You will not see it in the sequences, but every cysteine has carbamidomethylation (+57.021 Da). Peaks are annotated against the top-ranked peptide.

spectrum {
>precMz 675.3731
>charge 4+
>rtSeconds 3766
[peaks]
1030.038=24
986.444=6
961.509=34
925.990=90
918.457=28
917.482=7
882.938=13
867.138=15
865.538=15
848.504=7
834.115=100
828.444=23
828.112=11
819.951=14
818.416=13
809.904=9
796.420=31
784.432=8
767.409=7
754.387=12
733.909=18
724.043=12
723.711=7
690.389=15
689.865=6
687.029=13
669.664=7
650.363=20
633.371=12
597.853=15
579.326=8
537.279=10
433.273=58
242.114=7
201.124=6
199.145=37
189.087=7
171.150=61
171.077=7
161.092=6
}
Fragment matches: 865.538 y7 | 433.273 y7++ | 597.853 y10++ +TLD | 633.371 y11++ +A | 690.389 y12++ +N | 733.909 y13++ +S | 784.432 y14++ +T | 819.951 y15++ +A | 925.990 y17++ +PD | 961.509 y18++ +A | 687.029 y19+++ +H | 767.409 y21+++ +LQ | 796.420 y22+++ +S | 834.115 y23+++ +L | 867.138 y24+++ +V | 199.145 b2 +VV | 848.504 b8 | 171.150 a2 | 161.092 internal TS-CO | 171.077 internal TS-H2O | 189.087 internal TS | 201.124 internal LS
Suggested sequence: VVLSLQHAPDATSNATLDPQRVPLR [99%]
Modifications: none; Elemental formula: C117H196N36O37; Calculated monoisotopic mass: 2697.4562 Da; Precursor error: +2.6 ppm; Explained intensity: 72%; Bonds covered: 14 of 24; Neutral mass: 2697.463 Da; Residues whose order the peaks leave open: L5-Q6, P9-D10, T16-D18, P19-R25

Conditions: Taxon: Cricetulus griseus. Experimental condition: strain: CHO-K1GS (non-antibody producing); material: cell pellet; medium: CD FortiCHO with 4 mM L-glutamine; treatment: cycloheximide before harvest; dose: 100 µg/ml for 5 min; time: 96 h (exponential phase). Protein cleavage by trypsin. Run on Orbitrap Eclipse, fragmented with HCD.